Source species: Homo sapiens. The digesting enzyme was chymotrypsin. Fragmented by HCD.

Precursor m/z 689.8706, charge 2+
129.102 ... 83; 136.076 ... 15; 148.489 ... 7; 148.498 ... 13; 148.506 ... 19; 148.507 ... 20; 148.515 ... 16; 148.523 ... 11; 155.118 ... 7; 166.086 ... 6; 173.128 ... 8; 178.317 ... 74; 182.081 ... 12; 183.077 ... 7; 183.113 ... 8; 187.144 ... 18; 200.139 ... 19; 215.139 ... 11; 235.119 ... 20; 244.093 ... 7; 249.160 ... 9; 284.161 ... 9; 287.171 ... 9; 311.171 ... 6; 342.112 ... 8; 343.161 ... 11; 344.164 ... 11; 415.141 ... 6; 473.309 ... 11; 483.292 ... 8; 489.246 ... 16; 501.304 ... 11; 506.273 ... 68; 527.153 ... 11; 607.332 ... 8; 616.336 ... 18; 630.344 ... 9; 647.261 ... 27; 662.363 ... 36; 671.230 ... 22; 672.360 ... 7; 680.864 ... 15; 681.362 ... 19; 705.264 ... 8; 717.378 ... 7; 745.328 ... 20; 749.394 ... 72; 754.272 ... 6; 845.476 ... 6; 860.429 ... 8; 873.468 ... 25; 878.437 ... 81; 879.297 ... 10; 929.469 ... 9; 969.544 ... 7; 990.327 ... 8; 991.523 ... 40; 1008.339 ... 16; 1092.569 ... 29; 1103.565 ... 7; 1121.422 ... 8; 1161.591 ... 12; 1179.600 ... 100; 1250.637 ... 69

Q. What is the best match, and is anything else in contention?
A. KASTLESGVPSRF
Est. probability: 0.99
Next best: n/a

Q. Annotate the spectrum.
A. 166.086: y1, 506.273: y4, 662.363: y6, 749.394: y7, 878.437: y8, 991.523: y9, 1092.569: y10, 1179.600: y11, 1250.637: y12, 200.139: b2, 287.171: b3, 501.304: b5, 630.344: b6, 717.378: b7, 873.468: b9, 607.332: b12²⁺, 489.246: y4-NH3, 860.429: y8-H2O, 1161.591: y11-H2O, 183.113: b2-NH3, 483.292: b5-H2O, 473.309: a5, 845.476: a9, 680.864: prec-H2O²⁺, 681.362: prec-NH3²⁺, 187.144: internal-TL-CO, 215.139: internal-TL, 284.161: internal-VPS

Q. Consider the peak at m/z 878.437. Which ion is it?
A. The ion at m/z 878.437 is y8, corresponding to the last 8 residues (ESGVPSRF), charge 1+.

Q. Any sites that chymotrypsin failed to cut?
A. 1, on the C-terminal side of L5.

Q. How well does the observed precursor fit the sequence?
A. A theoretical m/z of 689.8699 puts the error at +1.0 ppm.

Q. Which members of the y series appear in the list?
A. y1, y4, y6, y7, y8, y9, y10, y11 and y12.